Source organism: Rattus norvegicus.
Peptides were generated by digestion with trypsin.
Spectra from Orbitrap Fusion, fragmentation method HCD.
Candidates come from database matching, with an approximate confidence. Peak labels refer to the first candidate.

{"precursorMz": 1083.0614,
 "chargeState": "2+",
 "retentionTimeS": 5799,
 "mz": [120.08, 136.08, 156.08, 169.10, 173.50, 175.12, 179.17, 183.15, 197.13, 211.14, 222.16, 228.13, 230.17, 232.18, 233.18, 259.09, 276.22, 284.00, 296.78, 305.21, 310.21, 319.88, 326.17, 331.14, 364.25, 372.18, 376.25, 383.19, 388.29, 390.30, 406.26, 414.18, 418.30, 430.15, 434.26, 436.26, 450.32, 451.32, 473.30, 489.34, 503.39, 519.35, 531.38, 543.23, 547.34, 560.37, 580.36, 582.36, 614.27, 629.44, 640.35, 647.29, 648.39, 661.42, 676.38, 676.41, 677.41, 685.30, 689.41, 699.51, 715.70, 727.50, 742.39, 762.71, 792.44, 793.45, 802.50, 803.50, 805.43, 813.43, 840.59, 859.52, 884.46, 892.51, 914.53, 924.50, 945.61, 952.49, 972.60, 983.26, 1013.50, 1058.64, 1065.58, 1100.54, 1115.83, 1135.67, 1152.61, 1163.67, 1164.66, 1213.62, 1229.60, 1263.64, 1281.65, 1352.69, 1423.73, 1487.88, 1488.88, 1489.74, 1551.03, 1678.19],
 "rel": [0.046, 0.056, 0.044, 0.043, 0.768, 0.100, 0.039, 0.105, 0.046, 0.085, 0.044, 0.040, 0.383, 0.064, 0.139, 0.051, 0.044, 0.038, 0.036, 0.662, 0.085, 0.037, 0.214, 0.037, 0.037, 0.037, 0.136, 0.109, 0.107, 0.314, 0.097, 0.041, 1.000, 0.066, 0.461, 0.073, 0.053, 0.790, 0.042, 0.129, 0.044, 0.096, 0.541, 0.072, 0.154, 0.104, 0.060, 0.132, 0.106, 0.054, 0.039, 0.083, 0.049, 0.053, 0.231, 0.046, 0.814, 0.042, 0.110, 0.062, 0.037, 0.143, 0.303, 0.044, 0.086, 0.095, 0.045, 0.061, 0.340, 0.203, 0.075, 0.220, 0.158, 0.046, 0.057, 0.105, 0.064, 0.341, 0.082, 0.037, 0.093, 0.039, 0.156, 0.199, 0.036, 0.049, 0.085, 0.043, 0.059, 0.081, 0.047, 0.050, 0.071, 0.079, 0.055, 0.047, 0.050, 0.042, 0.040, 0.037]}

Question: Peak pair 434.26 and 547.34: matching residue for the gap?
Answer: Delta = 113.08; match: leucine or isoleucine (L/I) (residue mass 113.08).

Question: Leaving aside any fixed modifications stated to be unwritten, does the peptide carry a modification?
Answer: Yes, it bears a TMTpro tag on the N-terminus, carbamidomethylation on C11 and a TMTpro tag on K13.

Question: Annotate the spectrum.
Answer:
451.32  y1 +K(tmtpro)
582.36  y2 +M
742.39  y3 +C(cam)
813.43  y4 +A
884.46  y5 +A
1013.50  y6 +E
1100.54  y7 +S
1213.62  y8 +L
1489.74  y10 +EF
434.26  b1 +(tmtpro)-E
547.34  b2 +I
676.38  b3 +E
805.43  b4 +E
952.49  b5 +F
1065.58  b6 +L
1152.61  b7 +S
1281.65  b8 +E
1352.69  b9 +A
1423.73  b10 +A
1263.64  b8-H2O
406.26  a1
519.35  a2
648.39  a3
924.50  a5
372.18  internal IEE
120.08  Imm-F
305.21  whole tag

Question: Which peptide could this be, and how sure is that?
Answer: (tmtpro)-EIEEFLSEAAC(cam)MK(tmtpro)
ID confidence: confident
Apparently also in the isolation window: (tmtpro)-ILPVLC(cam)GLTVDPEK(tmtpro) [z=2] - b2 531.38, y2 580.36, y3 677.41, b4 727.50, y4 792.44, b5 840.59